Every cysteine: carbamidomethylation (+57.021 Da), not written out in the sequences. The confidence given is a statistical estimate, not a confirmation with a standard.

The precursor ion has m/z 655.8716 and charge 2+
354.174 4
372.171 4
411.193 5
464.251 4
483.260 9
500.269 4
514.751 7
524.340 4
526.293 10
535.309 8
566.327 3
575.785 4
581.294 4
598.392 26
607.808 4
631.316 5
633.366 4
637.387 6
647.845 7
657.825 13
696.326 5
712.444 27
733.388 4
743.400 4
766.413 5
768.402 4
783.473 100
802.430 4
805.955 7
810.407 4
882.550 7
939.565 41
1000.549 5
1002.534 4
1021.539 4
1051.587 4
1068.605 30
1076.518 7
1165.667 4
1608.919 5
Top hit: ELEGVANPILQK
Match confidence: firm, 99%
Next best: none in contention
Modifications: none | Elemental formula: C58H99N15O19 | Matched intensity: 65% | Bonds covered: 7 of 11 | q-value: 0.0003 | Observed mass: 1309.729 Da | Residues the ladder does not order: E1-L2, I9-K12
Explained peaks:
- 372.17: b3
- 411.19: b4-H2O
- 526.29: y10-NH3 2+
- 581.29: b6-H2O
- 598.39: y5
- 696.33: b7-NH3
- 712.44: y6
- 783.47: y7
- 810.41: b8
- 882.55: y8
- 939.57: y9
- 1051.59: y10-NH3
- 1068.61: y10

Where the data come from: The sample was prepared from Phytophthora nicotianae. Sample details: material: zoospore flagella membrane fraction; time: zoospore stage; medium: V8 liquid medium, then 2% water agar for 7 days, zoospores released in water; extract: membrane-enriched (Mem-PER), SDS-PAGE gel band in-gel tryptic digest. The peptides result from digestion with trypsin. Tandem mass spectra were obtained on timsTOF Pro.